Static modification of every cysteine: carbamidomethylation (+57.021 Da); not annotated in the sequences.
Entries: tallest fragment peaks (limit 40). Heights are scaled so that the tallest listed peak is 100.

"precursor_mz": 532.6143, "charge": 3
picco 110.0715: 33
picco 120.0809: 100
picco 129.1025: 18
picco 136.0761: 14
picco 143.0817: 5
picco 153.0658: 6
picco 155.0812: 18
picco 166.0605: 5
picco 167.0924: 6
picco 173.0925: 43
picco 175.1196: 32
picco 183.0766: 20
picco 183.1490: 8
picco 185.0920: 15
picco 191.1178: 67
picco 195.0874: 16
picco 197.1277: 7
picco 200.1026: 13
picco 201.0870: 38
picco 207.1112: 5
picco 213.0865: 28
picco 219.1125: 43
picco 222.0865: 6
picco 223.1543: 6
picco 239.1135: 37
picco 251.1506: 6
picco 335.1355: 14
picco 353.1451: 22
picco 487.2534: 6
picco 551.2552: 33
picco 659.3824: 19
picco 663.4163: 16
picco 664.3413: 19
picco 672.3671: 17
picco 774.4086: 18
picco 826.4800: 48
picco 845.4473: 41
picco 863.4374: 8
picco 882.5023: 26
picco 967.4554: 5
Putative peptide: EASTIPDPIGKGPGEK (prob. 90%)
Chemical formula: C69H114N18O25; Calculated mass: 1594.8203 Da; Precursor error: +0.5 ppm; Share of listed intensity explained: 20%; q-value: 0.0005; Stretches of unproven order: E1-A2, S3-D7, P8-I9, G10-K11, G12-P13, G14-K16
Peak assignments:
m/z 173.0925: a2
m/z 201.0870: b2
m/z 882.5023: y9
m/z 183.0766: b2-H2O
m/z 129.1025: y1-H2O
m/z 672.3671: y7
m/z 487.2534: y5
m/z 167.0924: y3++

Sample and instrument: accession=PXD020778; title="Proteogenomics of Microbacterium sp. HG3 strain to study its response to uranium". Sample origin: Microbacterium sp. The sample: strain: HG3. Protease for the digest: trypsin. Recorded on Q Exactive HF.